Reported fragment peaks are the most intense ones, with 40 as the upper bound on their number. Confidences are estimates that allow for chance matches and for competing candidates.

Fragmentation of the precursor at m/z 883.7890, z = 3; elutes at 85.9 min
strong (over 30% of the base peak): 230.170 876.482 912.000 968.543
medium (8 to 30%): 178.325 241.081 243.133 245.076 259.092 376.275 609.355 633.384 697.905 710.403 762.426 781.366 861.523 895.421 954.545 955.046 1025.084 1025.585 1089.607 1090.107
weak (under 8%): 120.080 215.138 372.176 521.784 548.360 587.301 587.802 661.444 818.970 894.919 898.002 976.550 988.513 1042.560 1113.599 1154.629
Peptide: [+229.1629]-ELTERAEDEEEIN[+0.9840]AELTAK[+229.1629]
P(correct): 0.40
Precursor neutral mass: 2648.345 Da
Peak labels:
230.17: intact tag
376.28: y1
548.36: y3
587.30: b8 2+
587.80: b8 2+ isotope
661.44: y4
861.52: y6
894.92: b13 2+
976.55: y7

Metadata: This sample is of Mus musculus origin. Conditions of this sample: strain: C57BL/6J; material: quadriceps muscle; extract: TiO2 phosphopeptide enrichment (acetyl-lysine flow-through); sex: male; mixed groups: young, aged, aged + Corylin, pooled reference. Peptides were produced with trypsin as the protease. The instrument in this experiment was Orbitrap Fusion Lumos.